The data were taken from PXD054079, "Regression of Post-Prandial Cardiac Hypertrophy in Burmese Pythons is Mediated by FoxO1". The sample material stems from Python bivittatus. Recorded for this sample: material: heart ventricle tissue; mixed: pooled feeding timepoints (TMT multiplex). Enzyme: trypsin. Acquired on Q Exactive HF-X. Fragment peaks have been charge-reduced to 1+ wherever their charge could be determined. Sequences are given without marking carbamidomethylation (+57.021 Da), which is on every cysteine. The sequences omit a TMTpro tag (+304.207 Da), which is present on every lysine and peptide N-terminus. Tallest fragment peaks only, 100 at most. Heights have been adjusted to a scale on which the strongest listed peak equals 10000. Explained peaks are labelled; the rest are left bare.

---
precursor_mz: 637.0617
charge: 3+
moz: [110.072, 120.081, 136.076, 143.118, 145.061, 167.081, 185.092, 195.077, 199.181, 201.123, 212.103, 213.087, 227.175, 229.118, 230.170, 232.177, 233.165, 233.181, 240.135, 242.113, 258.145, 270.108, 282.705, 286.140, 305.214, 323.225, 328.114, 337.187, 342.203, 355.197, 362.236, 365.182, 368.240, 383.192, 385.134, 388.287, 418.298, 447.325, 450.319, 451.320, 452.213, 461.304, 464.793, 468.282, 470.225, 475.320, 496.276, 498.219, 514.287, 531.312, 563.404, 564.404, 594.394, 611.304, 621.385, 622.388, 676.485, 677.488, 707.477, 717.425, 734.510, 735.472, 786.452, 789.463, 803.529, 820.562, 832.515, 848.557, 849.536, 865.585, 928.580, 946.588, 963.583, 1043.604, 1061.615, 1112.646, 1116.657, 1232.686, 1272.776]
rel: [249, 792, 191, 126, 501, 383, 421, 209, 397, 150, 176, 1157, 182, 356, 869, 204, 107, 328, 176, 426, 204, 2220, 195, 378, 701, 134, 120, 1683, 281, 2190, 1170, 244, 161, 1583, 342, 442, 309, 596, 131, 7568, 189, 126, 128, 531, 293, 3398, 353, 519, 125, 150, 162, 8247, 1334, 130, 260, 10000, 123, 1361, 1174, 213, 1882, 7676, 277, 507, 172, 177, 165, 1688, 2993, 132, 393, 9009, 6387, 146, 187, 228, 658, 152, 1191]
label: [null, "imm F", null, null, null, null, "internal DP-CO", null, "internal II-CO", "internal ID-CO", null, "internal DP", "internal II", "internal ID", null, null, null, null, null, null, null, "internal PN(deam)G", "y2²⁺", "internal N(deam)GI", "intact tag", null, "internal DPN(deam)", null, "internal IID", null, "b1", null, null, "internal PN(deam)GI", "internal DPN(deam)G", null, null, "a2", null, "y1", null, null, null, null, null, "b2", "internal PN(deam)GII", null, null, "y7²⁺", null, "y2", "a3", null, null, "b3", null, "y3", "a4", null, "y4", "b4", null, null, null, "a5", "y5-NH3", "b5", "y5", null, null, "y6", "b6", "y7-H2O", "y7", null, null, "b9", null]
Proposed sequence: GLFIIDPN(deam)GIIK
Conf.: 99%
Matched intensity: 83%; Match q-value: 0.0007; Source protein: Thioredoxin-dependent peroxide reductase, mitochondrial (PRDX3, A0A9F2QC88); Residues: 187-198; Organism: Python bivittatus; Order not shown by the fragments: none